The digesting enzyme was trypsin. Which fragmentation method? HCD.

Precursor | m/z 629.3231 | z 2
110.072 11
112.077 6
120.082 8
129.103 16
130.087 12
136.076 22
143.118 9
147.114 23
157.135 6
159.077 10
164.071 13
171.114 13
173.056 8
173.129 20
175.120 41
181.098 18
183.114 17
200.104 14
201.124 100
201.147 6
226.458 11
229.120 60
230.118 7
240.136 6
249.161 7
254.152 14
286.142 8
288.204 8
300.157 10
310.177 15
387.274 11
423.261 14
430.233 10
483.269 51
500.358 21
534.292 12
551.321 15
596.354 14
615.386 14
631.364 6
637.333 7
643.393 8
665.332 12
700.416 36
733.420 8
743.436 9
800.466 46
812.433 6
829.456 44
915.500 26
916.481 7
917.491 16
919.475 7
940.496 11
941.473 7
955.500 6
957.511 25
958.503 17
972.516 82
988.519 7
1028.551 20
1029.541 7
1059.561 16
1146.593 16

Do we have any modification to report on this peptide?
Modifications to report: none.

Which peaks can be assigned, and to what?
175.120 -> y1, 387.274 -> y3, 500.358 -> y4, 615.386 -> y5, 800.466 -> y7, 915.500 -> y8, 972.516 -> y9, 173.056 -> b2, 286.142 -> b3

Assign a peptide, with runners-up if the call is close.
  GDIGDGQDILVR	99%

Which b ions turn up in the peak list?
b2 and b3.

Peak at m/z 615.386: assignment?
m/z: 615.386 | Ion: y5 | Description: the last 5 residues (DILVR), charge 1+

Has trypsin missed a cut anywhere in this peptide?
The peptide contains none.